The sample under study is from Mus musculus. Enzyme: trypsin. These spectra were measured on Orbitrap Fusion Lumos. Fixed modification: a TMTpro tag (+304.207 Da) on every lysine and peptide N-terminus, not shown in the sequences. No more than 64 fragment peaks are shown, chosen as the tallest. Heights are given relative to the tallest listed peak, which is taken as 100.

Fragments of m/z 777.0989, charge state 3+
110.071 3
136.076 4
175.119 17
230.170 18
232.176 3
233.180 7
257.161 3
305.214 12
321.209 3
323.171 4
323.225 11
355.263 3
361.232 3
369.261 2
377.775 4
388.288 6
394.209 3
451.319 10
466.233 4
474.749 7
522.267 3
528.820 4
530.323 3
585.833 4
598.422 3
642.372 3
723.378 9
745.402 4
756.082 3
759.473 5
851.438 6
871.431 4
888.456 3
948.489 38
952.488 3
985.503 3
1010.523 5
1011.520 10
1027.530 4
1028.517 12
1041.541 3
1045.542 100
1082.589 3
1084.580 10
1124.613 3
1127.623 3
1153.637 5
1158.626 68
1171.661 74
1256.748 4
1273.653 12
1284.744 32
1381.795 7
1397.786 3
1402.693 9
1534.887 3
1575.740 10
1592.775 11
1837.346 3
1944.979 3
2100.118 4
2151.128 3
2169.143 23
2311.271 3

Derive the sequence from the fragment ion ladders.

The neutral mass is 2328.275 Da for the 3+ precursor at m/z 777.0989.

y series, read from the C-terminus, starting from water plus a proton (19.018):
y1 175.119: +156.101 = R
y? 723.378: +548.259 = a gap that this step does not resolve
y? 851.438: +128.060 = Q
y? 948.489: +97.051 = P
y? 1045.542: +97.053 = P
y? 1158.626: +113.084 = L/I
y? 1273.653: +115.027 = D
y? 1402.693: +129.040 = E
y? 1592.775: +190.082 = W(+3.99)
From the last y ion to the intact peptide (MH+): 736.51 = K(+304.21) with the terminal +304.21

Beginning at a proton (1.007), read the b ions from the N-terminus:
b? 1171.661: +1170.654 = a gap that this step does not resolve
b? 1284.744: +113.083 = L/I
b? 1381.795: +97.051 = P

Result: KW[+3.9949]EDLPPQ<548.259>R, incomplete where a mass is shown. Any L could be I.

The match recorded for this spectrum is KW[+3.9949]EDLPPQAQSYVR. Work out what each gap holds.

AQSYV weighs 548.259, for the gap of 548.259.
Total: 2328.272 Da calculated, 2328.275 Da from the precursor.

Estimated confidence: 0.90
Marked peaks: 136.076 [imm Y], 175.119 [y1], 257.161 [y2-NH3], 305.214 [cleaved tag], 323.171 [int PPQ], 369.261 [b1²⁺], 394.209 [int PPQA], 466.233 [y8-NH3²⁺], 474.749 [y8²⁺], 522.267 [int PPQAQ], 528.820 [b3²⁺], 723.378 [y6], 851.438 [y7], 948.489 [y8], 1027.530 [y9-H2O], 1028.517 [y9-NH3], 1045.542 [y9], 1158.626 [y10], 1171.661 [b4], 1256.748 [a5], 1273.653 [y11], 1284.744 [b5], 1381.795 [b6], 1402.693 [y12], 1575.740 [y13-NH3], 1592.775 [y13]